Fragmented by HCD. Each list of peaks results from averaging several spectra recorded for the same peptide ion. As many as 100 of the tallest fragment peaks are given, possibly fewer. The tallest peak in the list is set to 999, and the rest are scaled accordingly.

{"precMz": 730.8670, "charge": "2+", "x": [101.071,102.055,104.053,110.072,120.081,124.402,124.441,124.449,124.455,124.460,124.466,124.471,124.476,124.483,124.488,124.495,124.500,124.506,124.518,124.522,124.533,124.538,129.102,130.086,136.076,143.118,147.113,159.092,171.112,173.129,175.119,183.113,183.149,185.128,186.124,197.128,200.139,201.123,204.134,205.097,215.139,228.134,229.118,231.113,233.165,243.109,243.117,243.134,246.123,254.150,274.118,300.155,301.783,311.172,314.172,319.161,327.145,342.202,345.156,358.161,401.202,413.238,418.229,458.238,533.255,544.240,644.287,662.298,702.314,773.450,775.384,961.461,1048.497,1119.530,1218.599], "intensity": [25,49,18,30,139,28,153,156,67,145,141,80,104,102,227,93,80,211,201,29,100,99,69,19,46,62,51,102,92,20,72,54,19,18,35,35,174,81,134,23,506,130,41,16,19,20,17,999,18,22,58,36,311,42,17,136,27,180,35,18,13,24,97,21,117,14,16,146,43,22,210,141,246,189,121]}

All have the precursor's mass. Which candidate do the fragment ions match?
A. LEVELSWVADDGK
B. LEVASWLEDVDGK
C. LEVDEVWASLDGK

Choice B (LEVASWLEDVDGK).

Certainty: 0.99
Fragment annotation:
y1 147.11
y2 204.13
y3 319.16
y4 418.23
y5 533.26
y6 662.30
y7 775.38
y8 961.46
y9 1048.50
y10 1119.53
y11 1218.60
b2 243.13
b3 342.20
b4 413.24
y1-H2O 129.10
y1-NH3 130.09
y2-H2O 186.12
y4-NH3 401.20
y6-H2O 644.29
a2 215.14
int. VA-CO 143.12
int. VA 171.11
int. EV-CO 201.12
int. EV 229.12
int. SW-CO 246.12
int. SW 274.12
int. EVA 300.16
int. ASW-H2O 327.15
int. ASW 345.16
int. LED 358.16
int. ASWL 458.24
int. WLED 544.24
E immonium 102.06
W immonium 159.09